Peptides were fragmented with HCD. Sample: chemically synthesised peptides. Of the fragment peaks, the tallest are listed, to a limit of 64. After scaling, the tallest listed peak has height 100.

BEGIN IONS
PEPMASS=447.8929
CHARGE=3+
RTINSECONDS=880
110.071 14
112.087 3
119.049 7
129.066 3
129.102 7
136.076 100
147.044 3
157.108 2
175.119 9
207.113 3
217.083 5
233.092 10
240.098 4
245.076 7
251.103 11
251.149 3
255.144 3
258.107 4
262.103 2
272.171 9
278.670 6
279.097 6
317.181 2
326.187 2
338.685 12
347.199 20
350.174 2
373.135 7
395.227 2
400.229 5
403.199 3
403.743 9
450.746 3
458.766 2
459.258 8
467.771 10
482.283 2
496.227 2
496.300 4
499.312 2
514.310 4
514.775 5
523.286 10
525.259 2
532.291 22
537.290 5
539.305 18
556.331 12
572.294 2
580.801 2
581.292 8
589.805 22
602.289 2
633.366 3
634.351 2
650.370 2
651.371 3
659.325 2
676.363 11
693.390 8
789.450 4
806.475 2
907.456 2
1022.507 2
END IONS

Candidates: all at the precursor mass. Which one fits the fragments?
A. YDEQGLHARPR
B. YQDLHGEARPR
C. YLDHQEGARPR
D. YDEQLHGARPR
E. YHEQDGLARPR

D, peptide YDEQLHGARPR. In terms of matched b and y ions, the counts are 9 for A, 4 for B, 6 for C, 13 for D and 4 for E.

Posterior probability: 99%
Assigned peaks:
y1: 175.119
y2: 272.171
y4: 499.312
y5: 556.331
y5++: 278.670
y6: 693.390
y6++: 347.199
y7: 806.475
y7++: 403.743
y8++: 467.771
y9++: 532.291
y10++: 589.805
b2: 279.097
y1-H2O: 157.108
y2-NH3: 255.144
y4-NH3: 482.283
y5-NH3: 539.305
y6-NH3: 676.363
y6-NH3++: 338.685
y7-NH3: 789.450
y7-NH3++: 395.227
y8-NH3++: 459.258
y9-H2O++: 523.286
y10-H2O++: 580.801
y10-NH3++: 581.292
a2: 251.103
internal GA: 129.066
internal DE-CO: 217.083
internal EQ-H2O: 240.098
internal DE: 245.076
internal LH: 251.149
internal EQ: 258.107
internal DEQ: 373.135
imm H: 110.071
imm R-NH3: 112.087
imm Y: 136.076